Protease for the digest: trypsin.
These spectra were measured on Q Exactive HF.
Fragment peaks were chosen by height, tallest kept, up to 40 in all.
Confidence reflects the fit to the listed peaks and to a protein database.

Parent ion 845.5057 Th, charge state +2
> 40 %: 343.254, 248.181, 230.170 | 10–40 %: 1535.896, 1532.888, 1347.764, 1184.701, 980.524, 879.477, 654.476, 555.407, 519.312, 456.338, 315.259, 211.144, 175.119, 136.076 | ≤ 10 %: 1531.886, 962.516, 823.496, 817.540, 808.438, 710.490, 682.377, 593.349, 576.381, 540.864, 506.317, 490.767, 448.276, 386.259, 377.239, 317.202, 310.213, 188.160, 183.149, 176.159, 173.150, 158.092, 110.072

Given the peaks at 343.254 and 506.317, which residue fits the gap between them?
The separation is 163.063, consistent with tyrosine (Y) at residue mass 163.063.

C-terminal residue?
R (arginine).

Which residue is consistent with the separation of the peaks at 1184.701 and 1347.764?
Delta = 163.063; match: tyrosine (Y) (residue mass 163.063).

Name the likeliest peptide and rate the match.
  [TMT6plex]-LYSTNATPLVLLR	0.99

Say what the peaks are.
immonium Y = 136.08, y1-NH3 = 158.09, y1 = 175.12, whole tag = 230.17, int(PLV) = 310.21, a1 = 315.26, b1 = 343.25, b2 = 506.32, b3 = 593.35, y6 = 710.49, b5 = 808.44, b6 = 879.48, b7-H2O = 962.52, b7 = 980.52, y11 = 1184.70, y12 = 1347.76

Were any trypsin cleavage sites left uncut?
No missed sites.

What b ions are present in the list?
b1, b2, b3, b5, b6 and b7.

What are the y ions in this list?
y1, y6, y11 and y12.